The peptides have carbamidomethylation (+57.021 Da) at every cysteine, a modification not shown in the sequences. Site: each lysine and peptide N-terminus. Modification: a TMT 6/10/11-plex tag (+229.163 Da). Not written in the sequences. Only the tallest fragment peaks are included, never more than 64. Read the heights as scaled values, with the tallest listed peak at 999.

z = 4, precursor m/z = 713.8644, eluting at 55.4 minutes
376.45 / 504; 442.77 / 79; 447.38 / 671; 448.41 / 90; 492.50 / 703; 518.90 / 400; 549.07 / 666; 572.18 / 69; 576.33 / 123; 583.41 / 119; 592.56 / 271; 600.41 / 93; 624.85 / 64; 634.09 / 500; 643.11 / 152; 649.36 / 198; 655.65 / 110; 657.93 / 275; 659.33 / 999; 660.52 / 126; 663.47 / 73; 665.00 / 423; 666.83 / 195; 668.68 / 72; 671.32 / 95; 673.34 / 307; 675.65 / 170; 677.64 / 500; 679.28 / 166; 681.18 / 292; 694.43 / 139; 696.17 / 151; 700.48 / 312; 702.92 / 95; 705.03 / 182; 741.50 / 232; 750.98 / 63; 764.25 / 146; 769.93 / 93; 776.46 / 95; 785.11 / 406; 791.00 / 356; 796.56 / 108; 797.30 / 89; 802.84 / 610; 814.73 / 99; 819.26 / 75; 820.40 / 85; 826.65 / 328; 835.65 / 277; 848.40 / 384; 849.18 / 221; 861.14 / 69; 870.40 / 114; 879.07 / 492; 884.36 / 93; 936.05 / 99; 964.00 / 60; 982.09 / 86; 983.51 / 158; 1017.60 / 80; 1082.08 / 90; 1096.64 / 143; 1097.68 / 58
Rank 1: LGSTAPQVLSTSS[Phospho]PAQQAENEAK
Confidence: likely
Also possible: LGSTAPQVLSTS[Phospho]SPAQQAENEAK - long shot; LGSTAPQVLST[Phospho]SSPAQQAENEAK - long shot; LGSTAPQVLS[Phospho]TSSPAQQAENEAK - long shot
Measured neutral mass: 2851.428 Da
Peak annotations (first sequence):
659.33 → b5+
447.38 → y2+
376.45 → y1+
677.64 → b12-H2O++
634.09 → b11-H2O++
879.07 → y14++
785.11 → y12++
835.65 → y13++
657.93 → y10++
741.50 → y11++
983.51 → b8+
643.11 → b11++
1096.64 → b9+
660.52 → b5+ isotope
576.33 → y3+
884.36 → b7+
1082.08 → b19++
448.41 → y2+ isotope
982.09 → b17++
1017.60 → b18++
442.77 → b7++
819.26 → y5+

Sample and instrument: Sample organism: Homo sapiens. Sample details: strain: HEK293T; material: cells; extract: phosphopeptide enrichment (Fe-NTA); fraction: 6. The proteins underwent trypsin digestion. Data were collected with CID fragmentation on Orbitrap Fusion Lumos. Low-resolution MS/MS; allow 0.5 m/z on fragment masses.